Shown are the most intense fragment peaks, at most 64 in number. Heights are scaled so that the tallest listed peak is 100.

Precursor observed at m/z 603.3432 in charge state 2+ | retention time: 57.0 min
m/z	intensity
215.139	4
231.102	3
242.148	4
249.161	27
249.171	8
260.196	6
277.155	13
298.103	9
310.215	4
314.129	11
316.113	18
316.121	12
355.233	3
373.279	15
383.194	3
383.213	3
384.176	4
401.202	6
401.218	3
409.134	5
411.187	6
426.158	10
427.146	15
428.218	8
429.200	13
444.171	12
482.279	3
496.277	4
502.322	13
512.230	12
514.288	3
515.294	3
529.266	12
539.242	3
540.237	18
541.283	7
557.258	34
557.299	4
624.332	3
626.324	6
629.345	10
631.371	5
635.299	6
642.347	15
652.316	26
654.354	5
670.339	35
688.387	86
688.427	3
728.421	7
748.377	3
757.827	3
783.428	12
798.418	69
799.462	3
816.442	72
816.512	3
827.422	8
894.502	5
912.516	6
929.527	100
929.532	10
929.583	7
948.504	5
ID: YIIQGEELIK
Assignment confidence: 99%
Modifications: none | Precursor mass error: +1.2 ppm | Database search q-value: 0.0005 | Stretches of unproven order: Y1-I2, I9-K10
Fragment matches:
260.196	y2
373.279	y3
502.322	y4
631.371	y5
688.387	y6
816.442	y7
929.532	y8
277.155	b2
912.516	y8-NH3
557.299	b5-H2O
249.161	a2
298.103	internal-GEE-H2O
316.113	internal-GEE
355.233	internal-IIQ
429.200	internal-GEEL
444.171	internal-QGEE

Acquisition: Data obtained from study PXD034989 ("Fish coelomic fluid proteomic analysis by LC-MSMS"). Protease used: trypsin. The measurements were made on timsTOF Pro.